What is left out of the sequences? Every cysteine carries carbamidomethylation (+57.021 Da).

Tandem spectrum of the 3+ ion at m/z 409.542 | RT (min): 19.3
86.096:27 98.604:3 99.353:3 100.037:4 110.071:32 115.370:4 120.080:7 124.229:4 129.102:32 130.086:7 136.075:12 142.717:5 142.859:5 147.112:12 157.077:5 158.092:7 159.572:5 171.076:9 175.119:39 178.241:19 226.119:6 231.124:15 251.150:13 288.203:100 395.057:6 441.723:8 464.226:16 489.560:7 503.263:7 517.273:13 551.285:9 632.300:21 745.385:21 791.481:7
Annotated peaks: y1 +R = 175.119, y2 +I = 288.203, y4 +ND = 517.273, y5 +D = 632.300, y6 +L = 745.385, y7^2 +H = 441.723, y1-NH3 = 158.092, b4-H2O = 464.226, internal HL = 251.150, immonium L/I = 86.096, immonium H = 110.071
Best hit: TDKHLDNDIR (high)
Modified residues: none
Molecular formula: C50H83N17O19
Monoisotopic mass: 1225.6051 Da
Explained intensity: 61%
Bond coverage: 6 of 9
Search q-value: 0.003
Taxon: Prevotella intermedia
Neutral mass: 1225.604 Da

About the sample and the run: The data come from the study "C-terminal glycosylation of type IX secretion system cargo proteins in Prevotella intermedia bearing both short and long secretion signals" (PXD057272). The sample analysed here came from Prevotella intermedia ATCC 25611 = DSM 20706. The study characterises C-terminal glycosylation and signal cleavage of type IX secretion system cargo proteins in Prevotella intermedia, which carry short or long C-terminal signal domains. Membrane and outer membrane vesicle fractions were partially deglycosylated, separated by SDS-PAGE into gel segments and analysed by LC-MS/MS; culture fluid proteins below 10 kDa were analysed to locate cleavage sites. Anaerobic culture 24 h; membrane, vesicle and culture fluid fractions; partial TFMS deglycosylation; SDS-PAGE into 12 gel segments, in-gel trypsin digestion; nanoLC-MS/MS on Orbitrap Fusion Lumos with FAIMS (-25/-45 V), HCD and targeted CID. Experimental condition: strain: ATCC 25611; medium: brain-heart infusion and tryptic soy broth with hemin, vitamin K and cysteine; time: 24 h growth. The protein sample was treated with trypsin for digestion. The mass spectrometer used for acquisition was Orbitrap Fusion Lumos.